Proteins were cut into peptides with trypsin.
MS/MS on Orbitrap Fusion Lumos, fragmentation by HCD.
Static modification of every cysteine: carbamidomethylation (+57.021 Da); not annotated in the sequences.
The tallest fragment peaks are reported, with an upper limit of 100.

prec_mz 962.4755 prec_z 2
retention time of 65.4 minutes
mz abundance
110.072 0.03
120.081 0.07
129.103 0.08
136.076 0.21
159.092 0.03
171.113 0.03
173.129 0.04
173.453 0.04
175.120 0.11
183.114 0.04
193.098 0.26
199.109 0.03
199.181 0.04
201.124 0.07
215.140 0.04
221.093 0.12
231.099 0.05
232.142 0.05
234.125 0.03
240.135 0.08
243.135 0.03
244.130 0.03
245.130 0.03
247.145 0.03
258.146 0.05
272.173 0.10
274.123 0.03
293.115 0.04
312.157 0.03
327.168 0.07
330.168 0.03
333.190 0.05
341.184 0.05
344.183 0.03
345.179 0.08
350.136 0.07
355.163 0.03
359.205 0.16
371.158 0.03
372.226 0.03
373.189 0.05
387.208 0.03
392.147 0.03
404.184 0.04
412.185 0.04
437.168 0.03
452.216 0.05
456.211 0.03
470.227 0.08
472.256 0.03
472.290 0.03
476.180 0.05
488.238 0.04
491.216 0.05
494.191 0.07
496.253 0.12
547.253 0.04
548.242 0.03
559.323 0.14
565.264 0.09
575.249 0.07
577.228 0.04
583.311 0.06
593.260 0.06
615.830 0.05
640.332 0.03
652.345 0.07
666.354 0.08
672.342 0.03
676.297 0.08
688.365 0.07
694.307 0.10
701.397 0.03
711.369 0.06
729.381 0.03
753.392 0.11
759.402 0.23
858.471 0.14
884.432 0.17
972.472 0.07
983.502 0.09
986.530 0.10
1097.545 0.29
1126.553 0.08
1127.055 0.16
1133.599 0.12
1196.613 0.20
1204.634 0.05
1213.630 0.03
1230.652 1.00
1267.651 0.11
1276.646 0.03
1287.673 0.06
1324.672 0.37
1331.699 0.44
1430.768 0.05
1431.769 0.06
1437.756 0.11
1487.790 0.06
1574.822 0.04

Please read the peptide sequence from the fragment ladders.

The precursor ion (m/z 962.4755, charge 2+) has a neutral mass of 1922.936 Da.

Beginning at water plus a proton (19.018), read the y ions from the C-terminus:
y1 175.120: +156.102 = R
y2 272.173: +97.053 = P
y3 359.205: +87.032 = S
y4 472.290: +113.085 = L/I
y5 559.323: +87.033 = S
y6 688.365: +129.042 = E
y7 759.402: +71.037 = A
y8 858.471: +99.069 = V
y9 986.530: +128.059 = Q
y10 1133.599: +147.069 = F
y11 1230.652: +97.053 = P
y12 1331.699: +101.047 = T
y13 1430.768: +99.069 = V
y14 1487.790: +57.022 = G
y15 1574.822: +87.032 = S
Beyond the last y ion, up to the whole peptide (MH+): 349.12 = residues not identified by this step

b ions: N-terminus first, starting mass one proton (1.007):
b2 221.093: +220.086 = a gap (could be G + Y, in either order)
b3 350.136: +129.043 = E
b4 437.168: +87.032 = S
b5 494.191: +57.023 = G
b6 593.260: +99.069 = V
b7 694.307: +101.047 = T

Putting the steps together: (220.086 Da)ESGVTPFQVAESLSPR. This is not a full sequence. Any L could be I.

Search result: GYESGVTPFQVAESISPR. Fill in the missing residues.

220.086 = GY (calculated 220.085)
Its calculated mass is 1922.937 Da, and the precursor gives 1922.936.

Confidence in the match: almost certain, 99%
Fragment ions:
175.120,y1
272.173,y2
359.205,y3
472.290,y4
559.323,y5
688.365,y6
759.402,y7
858.471,y8
986.530,y9
1133.599,y10
1230.652,y11
615.830,y11++
1331.699,y12
666.354,y12++
1430.768,y13
1487.790,y14
1574.822,y15
221.093,b2
350.136,b3
437.168,b4
494.191,b5
593.260,b6
694.307,b7
1213.630,y11-NH3
476.180,b5-H2O
575.249,b6-H2O
676.297,b7-H2O
193.098,a2
565.264,a6
171.113,internal VA
173.129,internal VT-CO
183.114,internal VT-H2O
199.109,internal TP
201.124,internal VT
244.130,internal SGV
245.130,internal PF
293.115,internal YE
312.157,internal ESI-H2O
330.168,internal ESI
345.179,internal SGVT
373.189,internal PFQ
472.256,internal PFQV
672.342,internal PFQVAE
120.081,F immonium
136.076,Y immonium
1431.769,y13 M+1
Apparently also in the isolation window: GTVTELGAVNVMTGVYTGR (2+, m/z 962.99): y2 232.142, b3 258.146, y3 333.190, b5 488.238, y4 496.253, y6 652.345, b8 729.381, y7 753.392, y8 884.432, y9 983.502, y10 1097.545, y11 1196.613, y12 1267.651, y13 1324.672, y14 1437.756